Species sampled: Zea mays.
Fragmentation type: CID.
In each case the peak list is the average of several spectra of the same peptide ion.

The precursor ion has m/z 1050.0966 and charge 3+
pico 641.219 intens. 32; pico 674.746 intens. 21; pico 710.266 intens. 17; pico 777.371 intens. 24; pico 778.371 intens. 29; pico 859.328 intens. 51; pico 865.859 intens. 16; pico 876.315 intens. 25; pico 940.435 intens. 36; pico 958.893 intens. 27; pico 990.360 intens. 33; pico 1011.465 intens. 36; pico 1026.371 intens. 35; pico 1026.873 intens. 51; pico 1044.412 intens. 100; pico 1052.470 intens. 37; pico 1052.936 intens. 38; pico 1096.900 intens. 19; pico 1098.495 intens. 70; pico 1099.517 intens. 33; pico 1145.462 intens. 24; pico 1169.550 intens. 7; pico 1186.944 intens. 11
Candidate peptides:
#1 MHEQDFAGQGMDASMDNNASAYMEELQK - 0.90
Monoisotopic mass: 3147.2678 Da
Matched intensity: 67%
Backbone bonds with an ion: 11 of 27
Residues whose order the peaks leave open: M1-D5, F6-A7, G8-Q9, G10-M11, D12-A13, S14-D16, M23-K28
Assignments: b5 at 641.219, y6 at 777.371, b7 at 859.328, y15^2+ at 865.859, b16^2+ at 876.315, y7 at 940.435, y17^2+ at 958.893, b18^2+ at 990.360, y8 at 1011.465, b9 at 1044.412, y19^2+ at 1052.936, y9 at 1098.495, y21^2+ at 1145.462, y10 at 1169.550